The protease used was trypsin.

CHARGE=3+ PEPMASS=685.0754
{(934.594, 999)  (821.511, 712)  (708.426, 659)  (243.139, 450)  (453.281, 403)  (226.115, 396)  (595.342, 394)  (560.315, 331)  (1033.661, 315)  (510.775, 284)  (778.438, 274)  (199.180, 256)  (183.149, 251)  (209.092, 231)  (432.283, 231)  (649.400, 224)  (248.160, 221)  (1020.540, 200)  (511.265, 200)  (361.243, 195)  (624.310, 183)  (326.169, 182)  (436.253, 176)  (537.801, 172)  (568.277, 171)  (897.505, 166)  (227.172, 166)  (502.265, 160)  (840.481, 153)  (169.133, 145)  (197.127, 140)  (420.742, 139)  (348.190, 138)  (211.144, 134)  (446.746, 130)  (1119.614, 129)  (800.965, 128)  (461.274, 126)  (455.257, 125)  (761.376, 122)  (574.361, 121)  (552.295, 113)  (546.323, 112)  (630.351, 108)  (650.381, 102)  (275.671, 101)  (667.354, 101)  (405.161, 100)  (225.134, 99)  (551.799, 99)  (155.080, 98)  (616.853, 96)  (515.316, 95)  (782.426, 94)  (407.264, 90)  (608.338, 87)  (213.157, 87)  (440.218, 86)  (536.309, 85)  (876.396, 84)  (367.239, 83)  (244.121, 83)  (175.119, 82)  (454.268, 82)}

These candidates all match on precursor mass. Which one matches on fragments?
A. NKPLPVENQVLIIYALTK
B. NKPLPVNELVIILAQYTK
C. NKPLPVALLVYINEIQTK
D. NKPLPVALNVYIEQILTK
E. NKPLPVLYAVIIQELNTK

A; NKPLPVENQVLIIYALTK. Counting the matched b and y ions gives 19 for A, 6 for B, 5 for C, 6 for D and 5 for E.

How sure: 99%
Ions assigned: 248.160 y2 | 361.243 y3 | 432.283 y4 | 595.342 y5 | 708.426 y6 | 821.511 y7 | 934.594 y8 | 1033.661 y9 | 800.965 y14++ | 453.281 b4 | 275.671 b5++ | 649.400 b6 | 778.438 b7 | 446.746 b8++ | 1020.540 b9 | 510.775 b9++ | 1119.614 b10 | 560.315 b10++ | 616.853 b11++ | 225.134 b2-H2O | 226.115 b2-NH3 | 436.253 b4-NH3 | 502.265 b9-NH3++ | 551.799 b10-NH3++ | 608.338 b11-NH3++ | 169.133 internal-PV-CO | 183.149 internal-PL-CO | 197.127 internal-PV | 199.180 internal-LI-CO | 211.144 internal-PL | 213.157 internal-VL | 227.172 internal-LI | 326.169 internal-PVE | 348.190 internal-IYA | 407.264 internal-PLPV | 455.257 internal-NQVL | 461.274 internal-IIYA | 536.309 internal-PLPVE